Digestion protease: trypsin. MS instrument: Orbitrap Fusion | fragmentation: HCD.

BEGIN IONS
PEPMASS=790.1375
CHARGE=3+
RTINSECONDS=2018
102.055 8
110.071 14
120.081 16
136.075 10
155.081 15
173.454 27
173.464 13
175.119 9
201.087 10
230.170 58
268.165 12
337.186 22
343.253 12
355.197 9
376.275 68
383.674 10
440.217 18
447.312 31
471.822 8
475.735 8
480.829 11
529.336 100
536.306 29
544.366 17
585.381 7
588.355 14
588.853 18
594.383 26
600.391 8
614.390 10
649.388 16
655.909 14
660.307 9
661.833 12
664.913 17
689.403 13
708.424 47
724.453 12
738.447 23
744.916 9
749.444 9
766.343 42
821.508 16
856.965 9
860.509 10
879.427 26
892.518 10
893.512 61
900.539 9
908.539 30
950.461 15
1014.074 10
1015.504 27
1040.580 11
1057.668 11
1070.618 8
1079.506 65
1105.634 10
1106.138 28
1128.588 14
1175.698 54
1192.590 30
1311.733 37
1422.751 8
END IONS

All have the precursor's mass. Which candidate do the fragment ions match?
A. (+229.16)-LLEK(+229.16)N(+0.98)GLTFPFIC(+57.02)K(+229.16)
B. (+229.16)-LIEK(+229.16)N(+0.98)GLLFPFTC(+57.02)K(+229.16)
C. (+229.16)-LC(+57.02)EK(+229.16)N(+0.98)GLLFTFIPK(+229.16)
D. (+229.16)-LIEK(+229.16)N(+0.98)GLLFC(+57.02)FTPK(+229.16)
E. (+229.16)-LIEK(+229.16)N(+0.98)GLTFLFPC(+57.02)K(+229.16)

A
Match counts for b and y ions: 16 for A, 10 for B, 2 for C, 9 for D and 14 for E.

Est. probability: 99%
Identified fragments: 102.055 imm. E; 120.081 imm. F; 230.170 cleaved tag; 343.253 b1; 376.275 y1; 471.822 b4++; 529.336 b5++; 536.306 y2; 585.381 b3; 600.391 int LEK(+229.16); 614.390 b7++; 649.388 y3; 655.909 b8-H2O++; 664.913 b8++; 738.447 b9++; 860.509 b11++; 892.518 y11++; 893.512 y5; 908.539 b12-NH3++; 1040.580 y6; 1057.668 b5; 1311.733 y9